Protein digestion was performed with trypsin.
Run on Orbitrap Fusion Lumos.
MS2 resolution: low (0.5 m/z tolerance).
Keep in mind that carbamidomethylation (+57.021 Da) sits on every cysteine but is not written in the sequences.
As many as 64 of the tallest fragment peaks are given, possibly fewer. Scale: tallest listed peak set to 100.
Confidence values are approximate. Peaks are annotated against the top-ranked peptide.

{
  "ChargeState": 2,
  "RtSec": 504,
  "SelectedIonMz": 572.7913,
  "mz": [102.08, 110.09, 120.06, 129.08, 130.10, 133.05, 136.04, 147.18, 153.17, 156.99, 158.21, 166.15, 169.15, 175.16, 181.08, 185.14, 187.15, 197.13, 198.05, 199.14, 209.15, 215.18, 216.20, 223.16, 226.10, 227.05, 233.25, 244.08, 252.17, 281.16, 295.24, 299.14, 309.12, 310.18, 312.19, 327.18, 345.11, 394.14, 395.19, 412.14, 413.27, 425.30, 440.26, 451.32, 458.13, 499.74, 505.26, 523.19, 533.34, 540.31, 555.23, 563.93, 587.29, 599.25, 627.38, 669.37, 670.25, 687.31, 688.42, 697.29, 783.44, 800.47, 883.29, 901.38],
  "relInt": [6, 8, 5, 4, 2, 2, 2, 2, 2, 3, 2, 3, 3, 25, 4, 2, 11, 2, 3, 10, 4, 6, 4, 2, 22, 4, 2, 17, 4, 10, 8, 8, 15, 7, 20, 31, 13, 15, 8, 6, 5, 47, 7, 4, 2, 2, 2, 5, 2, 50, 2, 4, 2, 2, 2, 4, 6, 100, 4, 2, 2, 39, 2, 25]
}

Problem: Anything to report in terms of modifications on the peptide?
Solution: No, there is none to report.

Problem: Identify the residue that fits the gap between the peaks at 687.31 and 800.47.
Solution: Observed 113.16, residue mass 113.08, matched to leucine or isoleucine (L/I).

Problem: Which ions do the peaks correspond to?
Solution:
102.08  a1
110.09  imm. H
120.06  imm. F
175.16  y1
226.10  b2-H2O
244.08  b2
295.24  y2-NH3
312.19  y2
327.18  b3-H2O
345.11  b3
425.30  y3
440.26  b4-H2O
540.31  y4
587.29  b5-H2O
669.37  y5-H2O
687.31  y5
688.42  y5 13C
783.44  y6-NH3
800.47  y6
901.38  y7

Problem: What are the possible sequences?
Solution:
1) ENTLFDIHR, probability 0.99

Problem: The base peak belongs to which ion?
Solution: Peak at m/z 687.31, assigned y5: the last 5 residues (FDIHR), charge 1+.

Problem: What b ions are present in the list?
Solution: b2 and b3.

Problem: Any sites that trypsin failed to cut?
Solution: None were missed.

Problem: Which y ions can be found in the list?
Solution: y1, y2, y3, y4, y5, y6 and y7.